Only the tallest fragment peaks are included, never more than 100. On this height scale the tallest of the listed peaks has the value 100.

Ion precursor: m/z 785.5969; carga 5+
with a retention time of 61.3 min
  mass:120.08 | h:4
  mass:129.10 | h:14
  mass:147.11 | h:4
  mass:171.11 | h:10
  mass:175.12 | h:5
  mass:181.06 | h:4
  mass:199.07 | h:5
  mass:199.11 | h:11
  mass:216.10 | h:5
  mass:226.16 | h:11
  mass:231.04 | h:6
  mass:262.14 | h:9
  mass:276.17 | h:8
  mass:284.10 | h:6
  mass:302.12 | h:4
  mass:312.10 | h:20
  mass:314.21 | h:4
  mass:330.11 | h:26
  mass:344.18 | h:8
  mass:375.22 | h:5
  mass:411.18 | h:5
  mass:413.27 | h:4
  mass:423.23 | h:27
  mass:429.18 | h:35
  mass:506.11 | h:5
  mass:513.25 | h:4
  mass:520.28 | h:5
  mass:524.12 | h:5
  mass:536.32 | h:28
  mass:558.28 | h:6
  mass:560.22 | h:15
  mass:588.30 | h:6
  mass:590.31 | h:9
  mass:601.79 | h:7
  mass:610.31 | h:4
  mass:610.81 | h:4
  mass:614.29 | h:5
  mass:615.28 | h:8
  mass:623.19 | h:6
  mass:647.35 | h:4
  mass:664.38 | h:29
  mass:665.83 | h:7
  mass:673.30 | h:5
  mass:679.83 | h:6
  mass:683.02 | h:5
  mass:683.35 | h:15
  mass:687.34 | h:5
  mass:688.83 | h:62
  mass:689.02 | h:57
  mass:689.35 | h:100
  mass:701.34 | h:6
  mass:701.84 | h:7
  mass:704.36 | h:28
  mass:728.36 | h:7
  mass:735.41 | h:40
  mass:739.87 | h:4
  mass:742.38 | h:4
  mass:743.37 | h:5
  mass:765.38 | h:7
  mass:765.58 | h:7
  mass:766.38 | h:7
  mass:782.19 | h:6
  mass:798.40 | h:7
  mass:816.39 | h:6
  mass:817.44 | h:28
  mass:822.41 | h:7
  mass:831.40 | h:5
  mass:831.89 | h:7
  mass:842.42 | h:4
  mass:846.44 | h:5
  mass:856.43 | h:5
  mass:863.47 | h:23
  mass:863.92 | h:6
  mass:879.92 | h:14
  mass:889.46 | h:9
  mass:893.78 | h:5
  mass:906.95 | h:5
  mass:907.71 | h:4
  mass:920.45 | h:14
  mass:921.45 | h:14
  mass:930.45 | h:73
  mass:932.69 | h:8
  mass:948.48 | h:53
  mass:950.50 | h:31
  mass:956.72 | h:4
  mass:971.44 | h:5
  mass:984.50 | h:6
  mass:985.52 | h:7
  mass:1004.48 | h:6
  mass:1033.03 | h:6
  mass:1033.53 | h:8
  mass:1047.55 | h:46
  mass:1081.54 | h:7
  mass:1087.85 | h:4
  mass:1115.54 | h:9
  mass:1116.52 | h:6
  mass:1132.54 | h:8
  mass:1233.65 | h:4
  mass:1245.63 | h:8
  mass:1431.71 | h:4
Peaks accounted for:
175.12,y1 +R
276.17,y2 +T
423.23,y3 +F
536.32,y4 +L
664.38,y5 +Q
735.41,y6 +A
863.47,y7 +Q
950.50,y8 +S
1081.54,y9 +M
798.40,y13 2+
863.92,y14 2+ +M
920.45,y15 2+ +L
984.50,y16 2+ +K
1033.03,y17 2+ +P
689.02,y17 3+
765.38,y31 5+
199.11,b2 +TP
615.28,b5 +TEW
728.36,b6 +I
971.44,b8 +QD
816.39,b13 2+
930.45,b15 2+ +LD
948.48,b23 3+
647.35,y5-NH3
846.44,y7-NH3
411.18,b4-H2O
921.45,b15-H2O 2+
171.11,a2
782.19,precursor-NH3 5+
216.10,SQ internal
226.16,PK internal
513.25,HFLD internal
120.08,Imm-F
689.35,y17 3+ isotope
765.58,y31 5+ isotope
1033.53,y17 2+ isotope
Possible sequences:
- TPTEWIQDFKTHFLDPKLMKEEQMSQAQLFTR	very strong, 99%
PTMs: none
Formula: C177H271N45O52S2
Calculated mass: 3922.9386 Da
Precursor mass error: +2.4 ppm
Intensity explained: 52%
From protein: Acyl-coenzyme A thioesterase THEM4 (THEM4, Q5T1C6)
Precursor neutral mass: 3922.948 Da

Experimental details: Source organism: Homo sapiens. Digestion of the proteins employed trypsin. Dissociation method: HCD.